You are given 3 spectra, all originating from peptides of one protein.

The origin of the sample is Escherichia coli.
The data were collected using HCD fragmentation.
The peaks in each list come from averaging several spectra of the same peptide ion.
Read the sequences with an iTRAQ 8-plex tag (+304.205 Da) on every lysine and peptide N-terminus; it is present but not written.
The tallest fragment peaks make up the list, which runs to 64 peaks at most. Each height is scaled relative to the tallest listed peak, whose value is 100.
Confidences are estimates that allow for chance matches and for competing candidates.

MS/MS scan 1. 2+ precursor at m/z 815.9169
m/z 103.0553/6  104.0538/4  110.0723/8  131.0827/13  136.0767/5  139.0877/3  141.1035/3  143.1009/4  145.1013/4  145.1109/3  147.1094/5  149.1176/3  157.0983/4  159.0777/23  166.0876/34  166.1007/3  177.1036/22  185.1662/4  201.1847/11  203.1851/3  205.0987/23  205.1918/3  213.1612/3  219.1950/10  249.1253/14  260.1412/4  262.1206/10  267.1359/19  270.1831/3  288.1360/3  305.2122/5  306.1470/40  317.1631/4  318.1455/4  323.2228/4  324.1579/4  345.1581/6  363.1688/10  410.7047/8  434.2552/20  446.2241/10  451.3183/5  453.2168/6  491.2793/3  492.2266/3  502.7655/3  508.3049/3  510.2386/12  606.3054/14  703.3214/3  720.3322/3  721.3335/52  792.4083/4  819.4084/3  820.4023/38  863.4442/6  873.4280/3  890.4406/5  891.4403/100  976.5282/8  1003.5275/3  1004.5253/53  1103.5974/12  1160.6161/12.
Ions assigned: y1 +F = 166.09, y2 +T = 267.14, y3 +G = 324.16, b1 +E = 434.26, b2 +G = 491.28, b3 +D = 606.31, b4 +D = 721.33, b5 +V = 820.40, b6 +A = 891.44, b7 +L = 1004.53, b8 +V = 1103.60, b9 +G = 1160.62, y2-H2O = 249.13, y3-H2O = 306.15, y4-H2O = 453.22, y5-H2O = 510.24, b4-H2O = 703.32, b6-H2O = 873.43, a5 = 792.41, a6 = 863.44, a7 = 976.53, int GT-CO = 131.08, int VG = 157.10, int GT = 159.08, int GF-CO = 177.10, int LV-CO = 185.17, int GF = 205.10, int LV = 213.16, int GFG = 262.12, int LVG = 270.18, int GFGT = 363.17, intact tag = 305.21
Proposed peptides: {"EGDDVALVGFGTF": 0.99}

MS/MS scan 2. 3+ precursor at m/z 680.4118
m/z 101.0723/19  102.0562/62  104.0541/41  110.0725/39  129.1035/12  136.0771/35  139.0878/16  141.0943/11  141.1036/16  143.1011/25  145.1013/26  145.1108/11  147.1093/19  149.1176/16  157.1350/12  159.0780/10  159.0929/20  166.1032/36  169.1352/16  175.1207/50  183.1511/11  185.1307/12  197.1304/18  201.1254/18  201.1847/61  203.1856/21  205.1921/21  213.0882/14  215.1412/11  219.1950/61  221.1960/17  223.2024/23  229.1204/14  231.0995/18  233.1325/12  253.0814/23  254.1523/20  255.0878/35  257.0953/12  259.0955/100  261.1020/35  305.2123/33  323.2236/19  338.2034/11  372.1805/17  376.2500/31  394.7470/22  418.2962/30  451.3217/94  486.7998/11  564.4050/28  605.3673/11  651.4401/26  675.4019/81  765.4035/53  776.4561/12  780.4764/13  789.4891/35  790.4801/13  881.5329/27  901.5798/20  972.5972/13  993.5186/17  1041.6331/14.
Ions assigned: y1 +K = 451.32, y2 +L = 564.41, y3 +S = 651.44, y4 +E = 780.48, y5 +T = 881.53, b1 +A = 376.25, b4 +LDA = 675.40, b6 +II = 901.58, b7 +A = 972.60, b8-H2O = 1041.63, Imm-E = 102.06, intact tag = 305.21
Proposed peptides: {"ALDAIIASVTESLK": 0.99}

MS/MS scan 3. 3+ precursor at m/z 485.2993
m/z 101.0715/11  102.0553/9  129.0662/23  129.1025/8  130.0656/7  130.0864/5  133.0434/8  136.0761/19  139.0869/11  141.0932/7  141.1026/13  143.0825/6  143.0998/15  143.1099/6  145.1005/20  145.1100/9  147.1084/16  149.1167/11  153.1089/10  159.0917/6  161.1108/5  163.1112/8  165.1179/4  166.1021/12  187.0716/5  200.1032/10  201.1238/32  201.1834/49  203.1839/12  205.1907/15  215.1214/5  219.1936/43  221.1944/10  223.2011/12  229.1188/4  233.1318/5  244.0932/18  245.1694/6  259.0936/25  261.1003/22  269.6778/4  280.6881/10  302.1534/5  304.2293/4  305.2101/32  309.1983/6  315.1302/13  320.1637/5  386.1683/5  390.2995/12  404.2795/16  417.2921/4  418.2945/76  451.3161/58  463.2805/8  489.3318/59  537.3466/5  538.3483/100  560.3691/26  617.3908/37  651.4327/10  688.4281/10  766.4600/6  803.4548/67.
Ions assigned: y1 +K = 451.32, y2 +S = 538.35, y2++ = 269.68, y3 +I = 651.43, y4 +D = 766.46, b1 +I = 418.29, b2 +A = 489.33, b3 +A = 560.37, b4 +G = 617.39, b5 +A = 688.43, b6 +D = 803.45, a1 = 390.30, int AG-CO = 101.07, int AG = 129.07, int AA = 143.08, int AD = 187.07, int AAG = 200.10, int IS = 201.12, int DI = 229.12, int GAD = 244.09, int AGAD = 315.13, intact tag = 305.21
Proposed peptides: {"IAAGADISK": 0.99}

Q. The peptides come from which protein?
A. DNA-binding protein HU-beta (hupB, P0ACF4).

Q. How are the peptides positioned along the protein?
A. IAAGADISK (10-18), ALDAIIASVTESLK (24-37), EGDDVALVGFGTF (38-50).

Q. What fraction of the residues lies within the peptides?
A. Residue count: 36 covered of 90 total (40%).